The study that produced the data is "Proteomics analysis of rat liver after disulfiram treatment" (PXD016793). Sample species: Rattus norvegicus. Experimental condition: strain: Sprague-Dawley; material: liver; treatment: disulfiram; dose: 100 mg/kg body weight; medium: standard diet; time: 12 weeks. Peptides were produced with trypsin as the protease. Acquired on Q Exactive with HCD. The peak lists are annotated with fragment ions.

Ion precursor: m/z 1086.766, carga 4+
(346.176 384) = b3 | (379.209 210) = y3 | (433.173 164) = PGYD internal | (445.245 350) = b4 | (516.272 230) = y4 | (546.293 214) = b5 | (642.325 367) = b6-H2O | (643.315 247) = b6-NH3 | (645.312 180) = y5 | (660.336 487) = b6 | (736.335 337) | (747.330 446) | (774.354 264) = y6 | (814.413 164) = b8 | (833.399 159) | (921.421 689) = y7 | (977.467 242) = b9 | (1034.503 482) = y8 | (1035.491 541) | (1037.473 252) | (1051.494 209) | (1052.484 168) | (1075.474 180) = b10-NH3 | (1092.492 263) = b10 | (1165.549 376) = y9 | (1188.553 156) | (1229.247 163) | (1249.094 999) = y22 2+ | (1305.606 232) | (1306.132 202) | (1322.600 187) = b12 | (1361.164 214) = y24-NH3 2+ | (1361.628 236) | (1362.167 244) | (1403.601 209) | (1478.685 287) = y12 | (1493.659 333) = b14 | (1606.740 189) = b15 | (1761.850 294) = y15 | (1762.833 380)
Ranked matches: {"TPFVTNPGYDTENGIQLPGTSHQQPSVGQQMIFEEHGFR": "80%", "PTFVTNPGYDTENGIQLPGTSHQQPSVGQQMIFEEHGFR": "15%"}
These differ by one swap of neighbours.
Neutral mass: 4343.035 Da